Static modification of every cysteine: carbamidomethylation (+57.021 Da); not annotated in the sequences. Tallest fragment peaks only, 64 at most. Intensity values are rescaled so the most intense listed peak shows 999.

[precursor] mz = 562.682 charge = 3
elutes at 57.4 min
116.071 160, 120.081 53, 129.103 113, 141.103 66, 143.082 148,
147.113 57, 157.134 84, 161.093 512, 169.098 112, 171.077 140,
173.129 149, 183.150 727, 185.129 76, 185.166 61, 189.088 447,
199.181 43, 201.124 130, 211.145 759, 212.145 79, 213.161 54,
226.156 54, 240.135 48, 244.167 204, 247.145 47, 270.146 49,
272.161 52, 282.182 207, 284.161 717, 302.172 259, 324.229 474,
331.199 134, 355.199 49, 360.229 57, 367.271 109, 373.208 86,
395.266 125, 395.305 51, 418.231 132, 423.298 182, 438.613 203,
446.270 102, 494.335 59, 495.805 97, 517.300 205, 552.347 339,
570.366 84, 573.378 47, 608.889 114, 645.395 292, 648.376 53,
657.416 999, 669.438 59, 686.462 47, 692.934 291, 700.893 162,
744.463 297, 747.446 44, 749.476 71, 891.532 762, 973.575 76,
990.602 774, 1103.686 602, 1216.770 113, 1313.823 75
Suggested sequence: TSLAPIIVFVKVSSPK, 0.99
Monoisotopic mass: 1685.0127 Da; Cleavages seen: 14 of 15; Observed mass: 1685.024 Da
Identified fragments: 147.113 y1; 244.167 y2; 331.199 y3; 418.231 y4; 517.300 y5; 645.395 y6; 744.463 y7; 891.532 y8; 446.270 y8 2+; 990.602 y9; 495.805 y9 2+; 1103.686 y10; 552.347 y10 2+; 1216.770 y11; 608.889 y11 2+; 1313.823 y12; 657.416 y12 2+; 692.934 y13 2+; 749.476 y14 2+; 189.088 b2; 302.172 b3; 373.208 b4; 129.103 y1-H2O; 226.156 y2-H2O; 973.575 y9-NH3; 171.077 b2-H2O; 284.161 b3-H2O; 355.199 b4-H2O; 161.093 a2; 141.103 internal AP-CO; 157.134 internal LA-CO; 169.098 internal AP; 173.129 internal SL-CO; 183.150 internal PI-CO; 185.129 internal LA; 185.166 internal IV-CO; 201.124 internal SL; 211.145 internal PI; 213.161 internal IV; 247.145 internal VF; 272.161 internal SLA; 282.182 internal LAP; 324.229 internal PII; 360.229 internal IVF; 395.266 internal LAPI; 423.298 internal PIIV; 570.366 internal PIIVF; 669.438 internal PIIVFV; 120.081 Imm-F

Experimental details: The sample is from Homo sapiens. The protein sample was treated with trypsin for digestion. The fragments were produced by HCD.